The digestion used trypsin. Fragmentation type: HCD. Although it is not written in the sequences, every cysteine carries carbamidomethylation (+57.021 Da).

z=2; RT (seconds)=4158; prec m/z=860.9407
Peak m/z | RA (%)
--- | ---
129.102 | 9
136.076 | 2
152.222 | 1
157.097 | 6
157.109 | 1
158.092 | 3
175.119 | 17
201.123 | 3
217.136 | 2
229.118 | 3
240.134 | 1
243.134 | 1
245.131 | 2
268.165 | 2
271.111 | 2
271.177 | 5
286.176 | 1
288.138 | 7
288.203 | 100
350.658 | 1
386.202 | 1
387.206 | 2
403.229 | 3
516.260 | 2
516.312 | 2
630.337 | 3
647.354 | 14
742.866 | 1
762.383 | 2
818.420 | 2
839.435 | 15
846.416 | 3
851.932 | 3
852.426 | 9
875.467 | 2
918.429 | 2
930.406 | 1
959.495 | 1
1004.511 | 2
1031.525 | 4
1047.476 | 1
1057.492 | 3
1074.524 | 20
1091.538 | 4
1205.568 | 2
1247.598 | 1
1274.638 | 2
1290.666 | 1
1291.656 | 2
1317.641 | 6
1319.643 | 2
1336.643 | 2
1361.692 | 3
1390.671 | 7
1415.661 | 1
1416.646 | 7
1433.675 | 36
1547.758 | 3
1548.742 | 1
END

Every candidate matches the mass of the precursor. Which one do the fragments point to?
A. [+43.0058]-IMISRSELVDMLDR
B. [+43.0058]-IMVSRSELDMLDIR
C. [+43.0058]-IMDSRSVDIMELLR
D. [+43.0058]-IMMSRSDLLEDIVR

B, sequence [+43.0058]-IMVSRSELDMLDIR.

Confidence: 99%
Annotation: 288.203 (y2), 1433.675 (b12), 1074.524 (b9), 175.119 (y1), 647.354 (y5), 129.102 (a1), 852.426 (precursor-NH3++), 288.138 (b2), 1416.646 (b12-NH3), 157.097 (b1), 1317.641 (y11-NH3), 271.177 (y2-NH3), 1091.538 (y9), 846.416 (b7), 851.932 (precursor-H2O++), 1057.492 (b9-NH3), 403.229 (y3), 229.118 (int. LD), 630.337 (b5), 158.092 (y1-NH3), 1547.758 (y13-NH3), 201.123 (int. LD-CO), 762.383 (y6), 1205.568 (b10), 875.467 (y7), 387.206 (b3), 245.131 (int. ML), 1004.511 (y8), 516.312 (y4), 818.420 (a7), 217.136 (int. ML-CO), 1415.661 (b12-H2O), 959.495 (b8), 386.202 (y3-NH3), 157.109 (y1-H2O), 243.134 (int. EL)